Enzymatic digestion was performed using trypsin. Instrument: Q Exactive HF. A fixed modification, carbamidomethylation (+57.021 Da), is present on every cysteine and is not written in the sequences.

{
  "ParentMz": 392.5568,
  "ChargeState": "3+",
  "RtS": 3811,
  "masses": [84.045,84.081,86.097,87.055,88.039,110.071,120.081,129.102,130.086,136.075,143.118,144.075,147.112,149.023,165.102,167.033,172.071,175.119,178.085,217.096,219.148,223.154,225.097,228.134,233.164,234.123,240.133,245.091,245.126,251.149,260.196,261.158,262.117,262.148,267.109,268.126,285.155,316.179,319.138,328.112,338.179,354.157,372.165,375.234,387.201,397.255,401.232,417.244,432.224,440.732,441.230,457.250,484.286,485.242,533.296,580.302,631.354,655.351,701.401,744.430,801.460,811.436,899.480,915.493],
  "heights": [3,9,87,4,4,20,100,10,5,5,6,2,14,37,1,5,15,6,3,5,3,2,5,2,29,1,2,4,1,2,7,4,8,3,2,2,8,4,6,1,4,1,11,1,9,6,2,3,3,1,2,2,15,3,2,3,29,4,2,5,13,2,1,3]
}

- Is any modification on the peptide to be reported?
  No, none.

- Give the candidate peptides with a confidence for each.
  1) LFNGLFSHIK (confidence 99%)

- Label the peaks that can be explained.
  84.08 [immonium K-NH3]; 86.10 [immonium L/I]; 87.06 [immonium N]; 110.07 [immonium H]; 120.08 [immonium F]; 129.10 [y1-H2O]; 130.09 [y1-NH3]; 144.08 [internal NG-CO]; 147.11 [y1]; 172.07 [internal NG]; 223.15 [internal HI-CO]; 225.10 [internal SH]; 233.16 [a2]; 234.12 [internal FN-CO]; 251.15 [internal HI]; 260.20 [y2]; 261.16 [b2]; 262.12 [internal FN]; 285.16 [internal NGL]; 316.18 [y5^2]; 319.14 [internal FNG]; 338.18 [internal SHI]; 354.16 [internal FSH-H2O]; 372.17 [internal FSH]; 397.26 [y3]; 401.23 [y7^2]; 432.22 [b4]; 484.29 [y4]; 631.35 [y5]; 744.43 [y6]; 801.46 [y7]; 915.49 [y8]

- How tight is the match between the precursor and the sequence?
  Against the calculated m/z of 392.5572, the error is -1.1 ppm.

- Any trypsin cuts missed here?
  No site was missed.

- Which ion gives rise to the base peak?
  m/z: 120.081 | Ion: immonium F | Description: the immonium ion of phenylalanine

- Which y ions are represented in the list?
  y1, y2, y3, y4, y5, y6, y7 and y8.